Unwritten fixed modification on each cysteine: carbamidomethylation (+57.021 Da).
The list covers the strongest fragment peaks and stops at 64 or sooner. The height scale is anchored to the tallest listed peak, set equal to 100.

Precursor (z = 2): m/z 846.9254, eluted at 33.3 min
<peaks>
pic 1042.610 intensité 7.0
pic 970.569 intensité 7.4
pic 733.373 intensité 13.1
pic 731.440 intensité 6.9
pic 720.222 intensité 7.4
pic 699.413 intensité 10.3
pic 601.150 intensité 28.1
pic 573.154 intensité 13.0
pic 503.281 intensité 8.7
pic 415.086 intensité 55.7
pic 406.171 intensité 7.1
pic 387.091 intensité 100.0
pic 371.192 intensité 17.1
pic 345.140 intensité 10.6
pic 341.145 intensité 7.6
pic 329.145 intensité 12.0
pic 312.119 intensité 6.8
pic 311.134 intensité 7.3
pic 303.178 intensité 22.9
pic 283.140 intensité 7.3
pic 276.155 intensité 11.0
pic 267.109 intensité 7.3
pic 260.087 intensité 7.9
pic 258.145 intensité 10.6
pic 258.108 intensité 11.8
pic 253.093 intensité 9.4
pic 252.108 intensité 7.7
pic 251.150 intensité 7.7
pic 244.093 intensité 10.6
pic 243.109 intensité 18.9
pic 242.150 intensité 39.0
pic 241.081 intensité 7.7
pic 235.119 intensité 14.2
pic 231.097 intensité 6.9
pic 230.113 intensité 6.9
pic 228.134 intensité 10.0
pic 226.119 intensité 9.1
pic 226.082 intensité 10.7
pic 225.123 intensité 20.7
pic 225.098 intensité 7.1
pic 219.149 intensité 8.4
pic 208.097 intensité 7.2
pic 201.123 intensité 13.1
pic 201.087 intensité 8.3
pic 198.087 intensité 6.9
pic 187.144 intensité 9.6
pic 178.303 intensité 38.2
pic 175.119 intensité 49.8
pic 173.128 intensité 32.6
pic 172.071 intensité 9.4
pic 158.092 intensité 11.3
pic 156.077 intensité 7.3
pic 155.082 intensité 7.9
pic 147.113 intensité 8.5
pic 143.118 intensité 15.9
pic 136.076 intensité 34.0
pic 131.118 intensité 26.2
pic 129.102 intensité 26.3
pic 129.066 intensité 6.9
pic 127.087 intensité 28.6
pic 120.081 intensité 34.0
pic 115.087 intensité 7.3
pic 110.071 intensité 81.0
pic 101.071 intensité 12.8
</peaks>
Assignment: LQEAINQYTENLEK
How sure: good, 90%
Molecular formula: C73H117N19O27
Bonds covered: 6 of 13
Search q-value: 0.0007
Protein match: EGF-like domain-containing protein (O3P69_001466, A0AAW0UXX4)
Protein positions: 100-113
Protein's organism: Scylla paramamosain
Residues the ladder does not order: L1-Q2, A4-Y8, T9-E10, N11-L12
Peaks accounted for:
mz,ion
147.113,y(1)
276.155,y(2)
503.281,y(4)
733.373,y(6)
242.150,b(2)
371.192,b(3)
129.102,y(1)-H2O
258.145,y(2)-H2O
225.123,b(2)-NH3
101.071,Q immonium
136.076,Y immonium

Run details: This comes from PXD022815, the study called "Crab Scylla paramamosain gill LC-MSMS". Sampled organism(s): Scylla paramamosain. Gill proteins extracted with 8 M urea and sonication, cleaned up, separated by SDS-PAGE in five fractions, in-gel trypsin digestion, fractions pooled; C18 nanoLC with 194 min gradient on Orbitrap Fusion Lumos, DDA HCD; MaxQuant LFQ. Digestion was done with trypsin. Instrument used: Orbitrap Fusion Lumos. Fragmentation used: HCD.